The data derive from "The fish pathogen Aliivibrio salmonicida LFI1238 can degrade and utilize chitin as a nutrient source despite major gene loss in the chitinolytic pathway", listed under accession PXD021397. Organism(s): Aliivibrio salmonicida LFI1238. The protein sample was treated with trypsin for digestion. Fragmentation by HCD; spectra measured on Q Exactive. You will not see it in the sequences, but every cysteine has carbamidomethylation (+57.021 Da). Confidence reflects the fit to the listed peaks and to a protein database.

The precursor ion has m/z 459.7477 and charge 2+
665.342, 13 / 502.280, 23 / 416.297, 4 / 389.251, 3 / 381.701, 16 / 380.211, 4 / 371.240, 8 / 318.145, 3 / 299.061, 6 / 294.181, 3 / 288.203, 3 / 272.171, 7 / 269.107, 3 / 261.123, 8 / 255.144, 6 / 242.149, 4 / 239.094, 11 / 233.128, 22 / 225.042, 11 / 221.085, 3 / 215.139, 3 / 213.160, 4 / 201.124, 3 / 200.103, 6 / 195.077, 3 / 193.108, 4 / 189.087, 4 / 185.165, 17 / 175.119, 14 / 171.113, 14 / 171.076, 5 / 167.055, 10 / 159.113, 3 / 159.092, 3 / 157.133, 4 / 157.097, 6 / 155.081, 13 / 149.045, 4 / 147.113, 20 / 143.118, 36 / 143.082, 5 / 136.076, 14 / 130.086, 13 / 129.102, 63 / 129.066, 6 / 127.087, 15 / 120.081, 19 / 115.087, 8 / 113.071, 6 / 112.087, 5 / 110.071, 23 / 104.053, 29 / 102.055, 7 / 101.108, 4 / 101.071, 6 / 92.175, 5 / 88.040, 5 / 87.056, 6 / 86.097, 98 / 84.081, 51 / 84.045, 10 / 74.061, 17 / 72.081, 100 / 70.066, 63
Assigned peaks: 72.081 -> imm(V), 70.066 -> imm(P), 129.102 -> a2+, 104.053 -> imm(M), 502.280 -> y4+, 381.701 -> y6++, 175.119 -> y1+, 136.076 -> imm(Y), 665.342 -> y5+, 371.240 -> y3+, 272.171 -> y2+, 255.144 -> y2-NH3+, 157.097 -> b2+, 112.087 -> imm(R-NH3), 318.145 -> internal GPY
Likeliest peptide: VGPYMVPR, secure, 99%
Formula: C42H67N11O10S; Calculated mass: 917.4793 Da; Explained intensity: 40%; Bond coverage: 6 of 7; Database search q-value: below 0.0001; From protein: 3-oxoacyl-[acyl-carrier-protein] synthase 1 (fabB, B6EIW2); Protein's organism: Aliivibrio salmonicida; Observed mass: 917.481 Da